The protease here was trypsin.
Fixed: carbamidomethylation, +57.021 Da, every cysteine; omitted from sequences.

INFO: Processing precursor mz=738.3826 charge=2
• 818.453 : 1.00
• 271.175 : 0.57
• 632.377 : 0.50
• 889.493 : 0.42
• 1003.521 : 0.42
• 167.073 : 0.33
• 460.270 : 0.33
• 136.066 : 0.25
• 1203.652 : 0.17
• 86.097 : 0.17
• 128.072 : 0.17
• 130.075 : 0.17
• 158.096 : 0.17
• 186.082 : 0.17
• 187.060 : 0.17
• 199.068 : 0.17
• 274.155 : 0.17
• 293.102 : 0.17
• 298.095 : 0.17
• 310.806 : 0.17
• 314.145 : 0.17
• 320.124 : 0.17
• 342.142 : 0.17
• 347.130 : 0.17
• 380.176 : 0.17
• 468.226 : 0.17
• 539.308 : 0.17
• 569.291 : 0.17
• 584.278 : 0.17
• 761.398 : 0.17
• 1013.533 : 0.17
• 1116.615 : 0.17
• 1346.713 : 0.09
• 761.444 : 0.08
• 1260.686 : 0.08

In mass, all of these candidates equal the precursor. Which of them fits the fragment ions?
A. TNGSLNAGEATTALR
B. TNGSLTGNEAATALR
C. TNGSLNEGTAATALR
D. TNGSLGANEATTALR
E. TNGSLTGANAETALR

Select A (TNGSLNAGEATTALR). Match counts for b and y ions: 9 for A, 5 for B, 6 for C, 7 for D and 5 for E.

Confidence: very strong
Peak labels: y8 at 818.453, y2-NH3 at 271.175, y6 at 632.377, y9 at 889.493, y10 at 1003.521, y4 at 460.270, y12 at 1203.652, immonium L/I at 86.097, y1-NH3 at 158.096, b2-NH3 at 199.068, b4-H2O at 342.142, b6-H2O at 569.291, y7 at 761.398, y11 at 1116.615, y13 at 1260.686